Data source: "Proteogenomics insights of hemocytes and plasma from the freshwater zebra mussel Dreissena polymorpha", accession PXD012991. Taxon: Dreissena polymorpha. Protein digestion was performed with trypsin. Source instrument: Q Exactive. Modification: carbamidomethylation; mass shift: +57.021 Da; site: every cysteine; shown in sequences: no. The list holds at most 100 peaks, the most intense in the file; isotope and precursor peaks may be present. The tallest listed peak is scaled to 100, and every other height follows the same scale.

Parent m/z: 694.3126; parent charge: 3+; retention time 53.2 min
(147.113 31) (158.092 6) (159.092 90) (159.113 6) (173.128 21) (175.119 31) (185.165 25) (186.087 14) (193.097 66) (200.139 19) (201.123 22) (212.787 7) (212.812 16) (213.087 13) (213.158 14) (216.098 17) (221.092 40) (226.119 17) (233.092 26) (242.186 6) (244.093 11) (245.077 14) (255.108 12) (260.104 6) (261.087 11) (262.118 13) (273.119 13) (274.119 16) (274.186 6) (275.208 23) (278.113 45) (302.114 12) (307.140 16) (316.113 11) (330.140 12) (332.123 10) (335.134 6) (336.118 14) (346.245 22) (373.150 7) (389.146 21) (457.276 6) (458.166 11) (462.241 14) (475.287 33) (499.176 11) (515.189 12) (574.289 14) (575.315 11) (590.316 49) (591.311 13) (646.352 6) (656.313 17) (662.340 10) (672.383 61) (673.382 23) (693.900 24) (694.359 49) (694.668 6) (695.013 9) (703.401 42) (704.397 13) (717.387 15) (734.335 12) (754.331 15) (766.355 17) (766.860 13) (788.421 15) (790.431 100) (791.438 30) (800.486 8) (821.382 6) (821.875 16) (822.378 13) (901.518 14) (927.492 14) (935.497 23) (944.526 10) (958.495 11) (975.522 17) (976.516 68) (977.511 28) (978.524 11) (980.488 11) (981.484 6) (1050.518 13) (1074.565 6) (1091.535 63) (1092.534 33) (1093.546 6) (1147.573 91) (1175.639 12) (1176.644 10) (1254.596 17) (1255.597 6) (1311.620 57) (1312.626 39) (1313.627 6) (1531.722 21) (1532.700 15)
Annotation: 790.431 -> y7+ | 159.092 -> immonium W | 976.516 -> y8+ | 193.097 -> int GY-CO | 1091.535 -> y9+ | 1311.620 -> y11+ | 590.316 -> y5+ | 278.113 -> b3+ | 703.401 -> y6+ | 221.092 -> int GY | 1312.626 -> y11+ 13C | 475.287 -> y4+ | 1092.534 -> y9+ 13C | 147.113 -> y1+ | 791.438 -> y7+ 13C | 977.511 -> y8+ 13C | 275.208 -> y2+ | 201.123 -> int SL | 346.245 -> y3+ | 173.128 -> int SL-CO | 389.146 -> int DWS | 200.139 -> int AK | 1254.596 -> y10+ | 766.355 -> y13++ | 656.313 -> y11++ | 216.098 -> int SQ | 274.119 -> int WS | 821.875 -> y14-NH3++ | 307.140 -> a4+ | 336.118 -> int GYD | 186.087 -> int QG | 245.077 -> int DE | 273.119 -> int GSQ | 766.860 -> y13++ 13C | 822.378 -> y14-NH3++ 13C | 255.108 -> int GSQ-H2O | 302.114 -> int DW | 330.140 -> int GSQG | 958.495 -> y8-H2O+ | 316.113 -> int DEA | 1255.597 -> y10+ 13C | 1313.627 -> y11+ 13C2 | 1093.546 -> y9+ 13C2 | 457.276 -> y4-H2O+ | 158.092 -> int QG-CO | 335.134 -> b4+ | 260.104 -> b3-H2O+ | 821.382 -> y14-H2O++
Putative peptide: GGYGSQGYGYDWSLDEAKK
ID confidence: 0.99
Calculated monoisotopic mass: 2079.9174 Da; Precursor mass error: -0.7 ppm; Intensity explained: 59%; Bond coverage: 14 of 18; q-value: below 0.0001; Source protein: phenylalanine--tRNA ligase (DPMN_177105, A0A9D4IIQ1); Protein positions: 135-153; Taxon: Dreissena polymorpha; Precursor neutral mass: 2079.916 Da; Stretches of unproven order: G1-Y3, S5-Q6, G7-Y8